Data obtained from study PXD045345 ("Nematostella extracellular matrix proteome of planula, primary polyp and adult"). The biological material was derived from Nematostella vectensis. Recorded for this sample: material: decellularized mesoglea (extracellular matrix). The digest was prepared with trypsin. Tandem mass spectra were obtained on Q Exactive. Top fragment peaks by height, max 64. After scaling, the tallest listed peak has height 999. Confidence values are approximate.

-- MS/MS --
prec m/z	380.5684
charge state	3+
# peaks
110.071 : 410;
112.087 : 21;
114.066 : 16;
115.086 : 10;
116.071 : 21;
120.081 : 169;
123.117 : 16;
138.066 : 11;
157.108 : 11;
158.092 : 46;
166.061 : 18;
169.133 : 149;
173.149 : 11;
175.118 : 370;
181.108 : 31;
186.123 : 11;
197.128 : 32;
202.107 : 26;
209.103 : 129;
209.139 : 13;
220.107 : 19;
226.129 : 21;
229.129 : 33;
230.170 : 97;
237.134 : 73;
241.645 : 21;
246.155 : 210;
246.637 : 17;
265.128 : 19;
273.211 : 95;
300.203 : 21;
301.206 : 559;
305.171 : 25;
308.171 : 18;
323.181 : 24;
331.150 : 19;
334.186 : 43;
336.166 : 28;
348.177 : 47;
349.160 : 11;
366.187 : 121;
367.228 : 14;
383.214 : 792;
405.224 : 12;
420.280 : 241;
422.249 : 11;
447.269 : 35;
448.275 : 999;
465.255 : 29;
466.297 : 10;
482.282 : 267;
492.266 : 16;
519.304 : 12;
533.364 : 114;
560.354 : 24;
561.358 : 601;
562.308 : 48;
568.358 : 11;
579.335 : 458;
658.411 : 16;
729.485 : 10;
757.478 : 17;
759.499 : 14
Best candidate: (+229.16)-AFLPVHAR
Certainty: high, 99%
Modified residues: a TMT 6/10/11-plex tag on the N-terminus
Formula: C51[13C]4H87N14[15N]O11
Calculated monoisotopic mass: 1138.6814 Da
Error: +1.7 ppm
Cleavages seen: 7 of 7
From protein: Vitellogenin (NEMVEDRAFT_v1g205229, A7S177)
Taxon: Nematostella vectensis
Observed mass: 1138.683 Da
Peak annotations: {"448.275": "b2", "383.214": "y3", "561.358": "b3", "301.206": "b1", "579.335": "y5", "110.071": "imm H", "175.118": "y1", "482.282": "y4", "420.280": "a2", "246.155": "y2", "120.081": "imm F", "169.133": "PV-28 internal", "209.103": "HA internal", "366.187": "y3-17", "533.364": "a3", "230.170": "whole tag", "273.211": "a1", "237.134": "VH internal", "562.308": "y5-17", "158.092": "y1-17", "334.186": "PVH internal", "447.269": "LPVH internal", "229.129": "y2-17", "197.128": "PV internal", "181.108": "HA-28 internal", "465.255": "y4-17", "112.087": "imm R-17", "241.645": "y4^2+", "308.171": "VHA internal", "757.478": "b5", "658.411": "b4", "209.139": "VH-28 internal", "405.224": "PVHA internal", "157.108": "y1-18", "729.485": "a5"}